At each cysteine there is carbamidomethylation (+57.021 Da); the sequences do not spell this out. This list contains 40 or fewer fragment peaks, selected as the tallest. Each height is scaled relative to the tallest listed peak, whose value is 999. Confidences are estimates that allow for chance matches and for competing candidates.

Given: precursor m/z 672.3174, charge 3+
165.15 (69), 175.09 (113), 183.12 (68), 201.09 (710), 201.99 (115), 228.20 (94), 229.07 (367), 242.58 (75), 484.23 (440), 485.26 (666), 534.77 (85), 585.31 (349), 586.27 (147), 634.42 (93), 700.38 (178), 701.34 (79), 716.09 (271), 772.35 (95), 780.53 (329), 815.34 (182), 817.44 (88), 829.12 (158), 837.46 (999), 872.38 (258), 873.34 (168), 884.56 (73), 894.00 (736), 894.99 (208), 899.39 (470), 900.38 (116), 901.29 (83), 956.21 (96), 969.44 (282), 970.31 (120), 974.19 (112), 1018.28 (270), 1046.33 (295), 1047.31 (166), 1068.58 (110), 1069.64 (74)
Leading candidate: DLLNEYEFPGDDTPIVR, carrying a sodium ion in place of a proton (+21.982 Da) at an undetermined site, 90%
Measured neutral mass: 2013.930 Da
What each peak is: y1 175.09 | a2 201.09 | b2 229.07 | y4(2+) 242.58 | y4 484.23 | y9(2+) 485.26 | y5 585.31 | y5 13C 586.27 | y11(2+) 634.42 | y6 700.38 | y6 13C 701.34 | y12(2+) or b12(2+) 716.09 | y13(2+) 780.53 | y7 815.34 | y14(2+) 837.46 | y8 872.38 | y8 13C 873.34 | y15(2+) 894.00 | b7 899.39 | b7 13C 900.38 | y9 969.44 | y9 13C 970.31 | b8 1046.33 | b8 13C 1047.31

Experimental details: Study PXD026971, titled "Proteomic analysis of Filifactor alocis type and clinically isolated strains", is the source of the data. The analysed material came from Filifactor alocis. Plate-grown cells (FAA, anaerobic, 3 days) suspended in PBS, digested with PreOmics iST kit; nano-LC C18 (EASY-Spray) 110 min gradient, Orbitrap Fusion DDA, HCD ion trap MS/MS; pooled reference sample for Progenesis label-free quantification. enzyme=trypsin. Instrument used: Orbitrap Fusion. Fragmentation used: HCD. Fragments were measured at unit resolution, so match them within 0.5 m/z.